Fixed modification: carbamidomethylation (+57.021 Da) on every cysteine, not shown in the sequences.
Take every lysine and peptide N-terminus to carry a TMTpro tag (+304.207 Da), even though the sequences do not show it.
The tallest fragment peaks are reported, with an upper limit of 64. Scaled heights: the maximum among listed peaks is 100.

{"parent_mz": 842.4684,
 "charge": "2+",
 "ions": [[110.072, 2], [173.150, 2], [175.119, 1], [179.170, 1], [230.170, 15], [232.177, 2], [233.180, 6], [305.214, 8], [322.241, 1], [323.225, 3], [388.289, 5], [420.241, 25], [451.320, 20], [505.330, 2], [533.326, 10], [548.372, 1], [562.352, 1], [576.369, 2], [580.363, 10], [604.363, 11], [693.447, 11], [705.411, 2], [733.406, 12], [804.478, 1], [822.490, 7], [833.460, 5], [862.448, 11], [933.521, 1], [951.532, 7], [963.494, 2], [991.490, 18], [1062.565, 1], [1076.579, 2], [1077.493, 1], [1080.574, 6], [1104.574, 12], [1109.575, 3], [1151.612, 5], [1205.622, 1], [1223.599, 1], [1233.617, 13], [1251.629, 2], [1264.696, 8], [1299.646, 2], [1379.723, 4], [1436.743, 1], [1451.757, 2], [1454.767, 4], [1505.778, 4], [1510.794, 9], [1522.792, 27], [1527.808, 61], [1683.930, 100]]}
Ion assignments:
451.32  y1
580.36  y2
693.45  y3
822.49  y4
951.53  y5
1080.57  y6
1151.61  y7
1264.70  y8
420.24  b1
533.33  b2
604.36  b3
733.41  b4
862.45  b5
991.49  b6
1104.57  b7
1233.62  b8
562.35  y2-H2O
804.48  y4-H2O
933.52  y5-H2O
1062.57  y6-H2O
505.33  a2
576.37  a3
705.41  a4
963.49  a6
1076.58  a7
1205.62  a8
833.46  precursor-H2O++
1683.93  precursor
305.21  intact tag
Putative peptide: DLAEEELEK
How sure: 99%
Mods: only the fixed ones; Chemical formula: C61[13C]14H124N12[15N]4O26; Theoretical neutral mass: 1682.9224 Da; Mass error: -0.1 ppm; Share of listed intensity explained: 67%; Protein: Plectin isoform X1 (LOC103048428, A0A9F3QTW4); Taxon: Python bivittatus; Measured neutral mass: 1682.922 Da; Order taken from the database: none

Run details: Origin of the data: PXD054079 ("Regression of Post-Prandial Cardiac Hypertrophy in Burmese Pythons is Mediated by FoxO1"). Source organism: Python bivittatus. The sample: material: heart ventricle tissue; mixed: pooled feeding timepoints (TMT multiplex). The digesting enzyme was trypsin. Instrument | Q Exactive HF-X. Fragment peaks have been charge-reduced to 1+ wherever their charge could be determined.